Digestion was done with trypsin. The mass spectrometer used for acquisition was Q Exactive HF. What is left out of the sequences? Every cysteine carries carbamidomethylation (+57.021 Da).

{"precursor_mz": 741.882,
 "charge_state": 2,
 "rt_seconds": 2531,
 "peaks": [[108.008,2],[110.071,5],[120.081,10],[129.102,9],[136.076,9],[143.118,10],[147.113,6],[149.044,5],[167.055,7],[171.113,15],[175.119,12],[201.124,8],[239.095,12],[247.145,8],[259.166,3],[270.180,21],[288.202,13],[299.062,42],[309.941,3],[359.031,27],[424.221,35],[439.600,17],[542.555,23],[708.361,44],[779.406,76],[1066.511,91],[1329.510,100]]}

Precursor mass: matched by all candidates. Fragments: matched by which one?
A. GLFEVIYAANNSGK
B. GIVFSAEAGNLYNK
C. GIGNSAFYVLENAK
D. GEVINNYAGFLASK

Answer B: GIVFSAEAGNLYNK.

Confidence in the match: secure
Fragment ions: imm F = 120.081, y1-H2O = 129.102, imm Y = 136.076, a2 = 143.118, y1 = 147.113, b2 = 171.113, internal VF = 247.145, b3 = 270.180, y3 = 424.221, y6 = 708.361, y7 = 779.406, y10 = 1066.511